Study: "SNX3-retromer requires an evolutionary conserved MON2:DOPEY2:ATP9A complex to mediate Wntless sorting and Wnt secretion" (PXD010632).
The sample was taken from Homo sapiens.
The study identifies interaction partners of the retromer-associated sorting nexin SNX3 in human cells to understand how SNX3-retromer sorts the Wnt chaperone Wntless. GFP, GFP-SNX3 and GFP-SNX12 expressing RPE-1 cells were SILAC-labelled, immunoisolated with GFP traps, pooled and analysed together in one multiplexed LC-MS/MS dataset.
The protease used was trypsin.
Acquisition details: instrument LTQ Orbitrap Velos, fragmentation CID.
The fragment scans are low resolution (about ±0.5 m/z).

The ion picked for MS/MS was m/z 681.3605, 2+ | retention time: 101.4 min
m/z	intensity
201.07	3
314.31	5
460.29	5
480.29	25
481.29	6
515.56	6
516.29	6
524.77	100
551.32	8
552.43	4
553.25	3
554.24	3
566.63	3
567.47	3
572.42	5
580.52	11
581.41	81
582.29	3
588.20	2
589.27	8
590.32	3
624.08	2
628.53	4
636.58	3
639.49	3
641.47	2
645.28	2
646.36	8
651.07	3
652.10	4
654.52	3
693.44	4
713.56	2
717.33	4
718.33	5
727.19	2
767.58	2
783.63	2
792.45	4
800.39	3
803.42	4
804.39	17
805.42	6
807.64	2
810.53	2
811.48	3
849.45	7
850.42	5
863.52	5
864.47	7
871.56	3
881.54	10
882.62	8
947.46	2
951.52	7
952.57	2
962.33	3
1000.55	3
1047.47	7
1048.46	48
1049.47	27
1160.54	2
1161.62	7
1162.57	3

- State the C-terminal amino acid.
  Residue: arginine (R).

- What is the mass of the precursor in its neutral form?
  Mass (neutral) 1360.706 Da, computed as (m/z − 1.00728) × 2.

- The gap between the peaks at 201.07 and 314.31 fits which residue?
  The gap equals 113.24 and corresponds to leucine or isoleucine (L/I), which has a residue mass of 113.08.

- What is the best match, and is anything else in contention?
  TVLPFSQEFQR[+10.0083] [99%]

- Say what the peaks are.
  201.07: b2, 314.31: b3, 460.29: y3, 524.77: y8(2+), 581.41: y9(2+), 589.27: y4, 590.32: y4 isotope, 717.33: y5, 804.39: y6, 805.42: y6 isotope, 951.52: y7, 952.57: y7 isotope, 1048.46: y8, 1160.54: b10-NH3, 1161.62: y9, 1162.57: y9 isotope